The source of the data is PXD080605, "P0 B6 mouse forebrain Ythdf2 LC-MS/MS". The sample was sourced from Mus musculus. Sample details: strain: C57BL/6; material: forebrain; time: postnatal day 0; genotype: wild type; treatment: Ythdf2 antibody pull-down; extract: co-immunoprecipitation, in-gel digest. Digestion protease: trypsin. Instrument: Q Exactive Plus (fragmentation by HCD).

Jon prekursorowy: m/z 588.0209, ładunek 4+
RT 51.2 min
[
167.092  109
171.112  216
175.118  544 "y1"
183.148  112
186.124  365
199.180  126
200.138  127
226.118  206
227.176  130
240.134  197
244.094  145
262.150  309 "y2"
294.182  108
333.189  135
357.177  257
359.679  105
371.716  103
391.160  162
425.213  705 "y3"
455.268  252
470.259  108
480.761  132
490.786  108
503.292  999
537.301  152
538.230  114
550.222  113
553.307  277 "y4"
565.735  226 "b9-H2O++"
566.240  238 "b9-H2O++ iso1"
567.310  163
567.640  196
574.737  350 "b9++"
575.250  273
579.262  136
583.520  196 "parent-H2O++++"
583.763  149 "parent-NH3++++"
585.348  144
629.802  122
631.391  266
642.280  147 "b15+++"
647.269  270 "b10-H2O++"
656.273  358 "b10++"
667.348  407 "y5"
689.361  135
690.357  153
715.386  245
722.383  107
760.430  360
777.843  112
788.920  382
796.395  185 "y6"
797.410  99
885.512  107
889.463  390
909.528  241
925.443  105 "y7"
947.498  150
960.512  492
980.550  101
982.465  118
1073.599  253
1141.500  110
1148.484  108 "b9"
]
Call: EDH[Carbamidomethyl]GRGYFEYIEENKYSR (less likely); or [Carbamidomethyl]-EDHGRGYFEYIEENKYSR (less likely); or EDHGRGYFE[Carbamidomethyl]YIEENKYSR (less likely); or E[Carbamidomethyl]DHGRGYFEYIEENKYSR (less likely)
The doubt is over which residue is modified.
Measured neutral mass: 2348.054 Da